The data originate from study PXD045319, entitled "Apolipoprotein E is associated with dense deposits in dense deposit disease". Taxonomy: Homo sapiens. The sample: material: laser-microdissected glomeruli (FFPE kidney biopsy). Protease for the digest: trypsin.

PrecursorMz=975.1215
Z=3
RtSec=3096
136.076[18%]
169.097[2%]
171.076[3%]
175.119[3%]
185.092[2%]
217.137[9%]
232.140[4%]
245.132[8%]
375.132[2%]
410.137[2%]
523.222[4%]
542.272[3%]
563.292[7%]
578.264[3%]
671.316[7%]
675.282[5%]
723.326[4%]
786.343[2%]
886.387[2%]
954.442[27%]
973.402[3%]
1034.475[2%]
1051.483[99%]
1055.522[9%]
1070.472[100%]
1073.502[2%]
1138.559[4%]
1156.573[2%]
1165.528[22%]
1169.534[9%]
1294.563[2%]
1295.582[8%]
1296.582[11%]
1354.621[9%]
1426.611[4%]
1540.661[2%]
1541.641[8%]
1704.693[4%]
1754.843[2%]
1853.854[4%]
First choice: YGHPGYPALVTYSYGGAVPSYC[Carbamidomethyl]PAYGR [high, 90%]
PTMs: carbamidomethylation on C22
Chemical formula: C136H187N33O38S
Calculated monoisotopic mass: 2922.3435 Da
Error: -0.3 ppm
Explained intensity: 45%
Bond coverage: 12 of 26
Source protein: Tensin-2 (TNS2, Q63HR2)
Taxon: Homo sapiens
Residues whose order the peaks leave open: Y1-Y6, P7-V10, Y12-Y14, G15-A17, P23-Y25
Assignments:
- 1070.47: y9+
- 136.08: imm(Y)
- 1055.52: b10+
- 1354.62: y13+
- 1169.53: y10+
- 563.29: y5+
- 675.28: b6+
- 723.33: y6+
- 1138.56: b11-H2O+
- 232.14: y2+
- 1853.85: b18+
- 175.12: y1+
- 973.40: y8+
- 185.09: PS internal
- 1156.57: b11+
- 1754.84: b17+
- 886.39: y7+
- 169.10: PA internal
Probable second peptide in the scan: MLYDMENPPADEYFGR, charge 2, m/z 974.42; its peaks: b2+ 245.13, b4+ 523.22, y4+ 542.27, y5+ 671.32, y6+ 786.34, y9+ 1051.48, y10+ 1165.53, y11+ 1294.56